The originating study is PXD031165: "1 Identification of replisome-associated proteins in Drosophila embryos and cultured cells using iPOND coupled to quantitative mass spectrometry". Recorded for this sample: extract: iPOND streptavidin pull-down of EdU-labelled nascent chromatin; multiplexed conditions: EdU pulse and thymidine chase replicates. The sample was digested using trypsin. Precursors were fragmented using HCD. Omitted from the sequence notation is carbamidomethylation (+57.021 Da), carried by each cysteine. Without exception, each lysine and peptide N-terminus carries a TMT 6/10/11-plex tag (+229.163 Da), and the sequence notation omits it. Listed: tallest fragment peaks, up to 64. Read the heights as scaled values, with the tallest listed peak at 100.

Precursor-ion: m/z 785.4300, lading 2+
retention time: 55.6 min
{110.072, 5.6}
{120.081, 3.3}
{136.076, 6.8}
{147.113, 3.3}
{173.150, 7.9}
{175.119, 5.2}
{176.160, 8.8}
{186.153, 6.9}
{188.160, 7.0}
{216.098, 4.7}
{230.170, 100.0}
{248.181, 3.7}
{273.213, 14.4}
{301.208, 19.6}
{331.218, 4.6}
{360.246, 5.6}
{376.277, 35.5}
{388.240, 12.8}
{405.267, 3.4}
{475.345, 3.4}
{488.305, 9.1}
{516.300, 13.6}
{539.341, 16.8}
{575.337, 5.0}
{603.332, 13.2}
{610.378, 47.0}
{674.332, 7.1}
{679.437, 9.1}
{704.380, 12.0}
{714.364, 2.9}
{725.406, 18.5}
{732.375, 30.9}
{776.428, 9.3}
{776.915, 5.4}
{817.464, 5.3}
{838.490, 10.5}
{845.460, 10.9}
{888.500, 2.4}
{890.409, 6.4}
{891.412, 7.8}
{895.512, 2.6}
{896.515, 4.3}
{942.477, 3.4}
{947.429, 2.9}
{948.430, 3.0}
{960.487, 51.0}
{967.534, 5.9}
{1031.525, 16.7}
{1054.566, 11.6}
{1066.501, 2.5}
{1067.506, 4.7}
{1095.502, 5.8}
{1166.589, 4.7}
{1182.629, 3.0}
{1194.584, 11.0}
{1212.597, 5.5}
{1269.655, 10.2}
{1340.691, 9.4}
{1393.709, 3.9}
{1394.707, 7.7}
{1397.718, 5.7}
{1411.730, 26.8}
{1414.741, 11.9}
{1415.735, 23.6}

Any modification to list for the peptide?
No modifications to list.

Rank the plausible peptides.
ASQSEIDAYK
Estimated confidence: very high

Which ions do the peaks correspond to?
y1 at 376.277, y2 at 539.341, y3 at 610.378, y4 at 725.406, y5 at 838.490, y6 at 967.534, y7 at 1054.566, y8 at 1182.629, y9 at 1269.655, b1 at 301.208, b2 at 388.240, b3 at 516.300, b4 at 603.332, b5 at 732.375, b6 at 845.460, b7 at 960.487, b8 at 1031.525, b9 at 1194.584, b5-H2O at 714.364, b7-H2O at 942.477, a1 at 273.213, a2 at 360.246, a3 at 488.305, a4 at 575.337, a5 at 704.380, a6 at 817.464, a9 at 1166.589, prec-H2O(2+) at 776.428, prec-NH3(2+) at 776.915, internal SQ at 216.098, imm(Y) at 136.076, cleaved tag at 230.170

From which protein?
ATP synthase subunit d, mitochondrial (ATPsynD, Q24251), residues 96 to 105.

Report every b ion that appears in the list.
b1, b2, b3, b4, b5, b6, b7, b8 and b9.

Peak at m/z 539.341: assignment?
The ion at m/z 539.341 is y2, corresponding to the last 2 residues (YK), charge 1+.

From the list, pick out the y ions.
y1, y2, y3, y4, y5, y6, y7, y8 and y9.